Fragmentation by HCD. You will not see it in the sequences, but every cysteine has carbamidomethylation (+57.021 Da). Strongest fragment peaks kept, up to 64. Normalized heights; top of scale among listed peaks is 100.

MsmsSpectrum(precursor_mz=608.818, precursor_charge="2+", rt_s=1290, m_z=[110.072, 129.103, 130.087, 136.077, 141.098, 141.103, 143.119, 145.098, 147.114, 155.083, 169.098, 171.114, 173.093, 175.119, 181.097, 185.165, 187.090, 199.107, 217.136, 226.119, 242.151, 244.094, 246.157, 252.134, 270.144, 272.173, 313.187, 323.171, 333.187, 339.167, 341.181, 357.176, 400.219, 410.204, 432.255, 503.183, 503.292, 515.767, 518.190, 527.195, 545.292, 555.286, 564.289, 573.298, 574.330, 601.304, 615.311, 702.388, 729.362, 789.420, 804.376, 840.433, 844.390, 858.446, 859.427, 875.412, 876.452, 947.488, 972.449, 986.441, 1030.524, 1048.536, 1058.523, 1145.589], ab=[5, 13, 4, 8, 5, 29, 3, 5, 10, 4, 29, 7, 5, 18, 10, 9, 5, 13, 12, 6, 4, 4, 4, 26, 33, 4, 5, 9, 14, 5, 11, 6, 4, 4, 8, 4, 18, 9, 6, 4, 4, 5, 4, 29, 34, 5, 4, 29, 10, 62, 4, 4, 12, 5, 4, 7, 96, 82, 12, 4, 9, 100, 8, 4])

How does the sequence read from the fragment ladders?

A precursor at m/z 608.818 with charge 2+ means a neutral mass of 1215.621 Da.

The y-ion series, read from the C-terminus, with a start of 19.018 (water plus a proton):
y1 175.119: +156.101 = R
y2 246.157: +71.038 = A
y3 333.187: +87.030 = S
y4 432.255: +99.068 = V
y5 503.292: +71.037 = A
y6 574.330: +71.038 = A
y7 702.388: +128.058 = Q
y8 789.420: +87.032 = S
y9 876.452: +87.032 = S
y10 947.488: +71.036 = A
y11 1048.536: +101.048 = T
y12 1145.589: +97.053 = P
The last y ion falls 71.04 short of MH+, which corresponds to A

b series | from N-terminus | start H+ (1.007):
b2 169.098: +168.091 = possibly A + P (order not shown)
b3 270.144: +101.046 = T
b4 341.181: +71.037 = A

We match the spectrum to APTASSQAAVSAR, calculated mass 1215.621 Da.

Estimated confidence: 0.99
Fragment matches: 175.12 (y(1) +R); 246.16 (y(2) +A); 333.19 (y(3) +S); 432.26 (y(4) +V); 503.29 (y(5) +A); 574.33 (y(6) +A); 702.39 (y(7) +Q); 789.42 (y(8) +S); 876.45 (y(9) +S); 947.49 (y(10) +A); 1048.54 (y(11) +T); 1145.59 (y(12) +P); 573.30 (y(12)^2); 169.10 (b(2) +AP); 270.14 (b(3) +T); 341.18 (b(4) +A); 858.45 (y(9)-H2O); 859.43 (y(9)-NH3); 1030.52 (y(11)-H2O); 515.77 (y(11)-H2O^2); 564.29 (y(12)-H2O^2); 252.13 (b(3)-H2O); 323.17 (b(4)-H2O); 410.20 (b(5)-H2O); 141.10 (a(2)); 242.15 (a(3)); 313.19 (a(4)); 143.12 (internal AV-CO); 145.10 (internal TA-CO); 155.08 (internal TA-H2O); 171.11 (internal AV); 173.09 (internal TA); 181.10 (internal PT-H2O); 199.11 (internal PT); 357.18 (internal PTAS)